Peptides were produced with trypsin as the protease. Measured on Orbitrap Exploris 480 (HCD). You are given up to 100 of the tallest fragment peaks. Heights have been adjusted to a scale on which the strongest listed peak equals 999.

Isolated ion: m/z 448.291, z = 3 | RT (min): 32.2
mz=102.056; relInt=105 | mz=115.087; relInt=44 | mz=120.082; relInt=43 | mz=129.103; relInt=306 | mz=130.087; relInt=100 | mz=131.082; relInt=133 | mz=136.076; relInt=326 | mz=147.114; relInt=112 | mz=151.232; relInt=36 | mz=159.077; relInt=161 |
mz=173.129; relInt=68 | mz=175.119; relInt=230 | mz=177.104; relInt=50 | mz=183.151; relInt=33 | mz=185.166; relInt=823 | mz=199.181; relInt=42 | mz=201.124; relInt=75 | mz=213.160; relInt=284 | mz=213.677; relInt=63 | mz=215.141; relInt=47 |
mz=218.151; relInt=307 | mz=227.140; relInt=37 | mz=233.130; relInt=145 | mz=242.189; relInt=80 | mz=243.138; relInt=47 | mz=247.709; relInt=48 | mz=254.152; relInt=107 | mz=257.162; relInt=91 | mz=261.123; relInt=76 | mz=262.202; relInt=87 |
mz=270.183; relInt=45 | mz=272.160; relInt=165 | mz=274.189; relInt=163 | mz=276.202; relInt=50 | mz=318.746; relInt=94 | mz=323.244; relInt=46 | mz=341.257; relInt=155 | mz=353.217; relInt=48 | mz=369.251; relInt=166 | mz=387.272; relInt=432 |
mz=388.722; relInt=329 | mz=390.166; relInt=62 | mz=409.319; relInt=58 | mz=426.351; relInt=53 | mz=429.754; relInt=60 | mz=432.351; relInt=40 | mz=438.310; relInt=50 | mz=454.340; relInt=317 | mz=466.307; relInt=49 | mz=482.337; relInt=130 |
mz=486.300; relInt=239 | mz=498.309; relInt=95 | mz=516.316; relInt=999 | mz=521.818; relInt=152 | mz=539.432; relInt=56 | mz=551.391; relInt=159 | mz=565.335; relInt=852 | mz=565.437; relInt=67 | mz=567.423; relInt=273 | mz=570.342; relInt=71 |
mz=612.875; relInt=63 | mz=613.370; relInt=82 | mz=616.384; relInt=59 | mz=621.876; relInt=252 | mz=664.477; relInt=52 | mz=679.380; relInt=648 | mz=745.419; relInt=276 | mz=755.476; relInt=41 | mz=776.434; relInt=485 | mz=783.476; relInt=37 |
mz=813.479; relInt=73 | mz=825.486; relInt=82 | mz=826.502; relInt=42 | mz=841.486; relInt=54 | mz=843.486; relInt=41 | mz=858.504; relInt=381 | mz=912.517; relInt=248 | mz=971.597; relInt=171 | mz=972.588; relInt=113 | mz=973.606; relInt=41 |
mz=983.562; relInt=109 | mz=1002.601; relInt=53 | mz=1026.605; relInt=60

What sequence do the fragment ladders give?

The precursor's neutral mass is 1341.851 Da, given m/z 448.291 and charge 3+.

Here is the y series, read from the C-terminus and starting from water plus a proton (19.018):
y1 175.119: +156.101 = R
y2 274.189: +99.070 = V
y3 387.272: +113.083 = L/I
y4 516.316: +129.044 = E
y5 679.380: +163.064 = Y
y6 776.434: +97.054 = P
y8 1002.601: +226.167 = tentatively L/I + L/I
Last y ion to MH+: 340.26 = a gap of unknown composition

b-ion series, N-terminus onward, starting at 1.007 (a proton):
b2 242.189: +241.182 = a mass that would fit K + L/I
b3 341.257: +99.068 = V
b4 454.340: +113.083 = L/I
b5 567.423: +113.083 = L/I
b6 664.477: +97.054 = P

Putting the steps together: {241.182}VLLPYELVR. This is not a full sequence. L is written for L/I.

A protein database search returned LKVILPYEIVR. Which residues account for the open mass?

LK weighs 241.179, for the gap of 241.182.
Peptide mass: 1341.838 Da (calculated).

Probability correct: 99%
Assigned peaks: 175.119 (y1); 274.189 (y2); 387.272 (y3); 516.316 (y4); 679.380 (y5); 776.434 (y6); 388.722 (y6++); 1002.601 (y8); 242.189 (b2); 341.257 (b3); 454.340 (b4); 567.423 (b5); 664.477 (b6); 257.162 (y2-NH3); 498.309 (y4-H2O); 323.244 (b3-H2O); 539.432 (a5); 390.166 (int(PYE)); 102.056 (immonium E); 136.076 (immonium Y)
Likely co-fragmented peptide: VLSALIERLEAK, charge 3, m/z 447.94; its peaks: 147.114 (y1); 213.160 (b2); 218.151 (y2); 616.384 (y5); 745.419 (y6); 858.504 (y7); 971.597 (y8)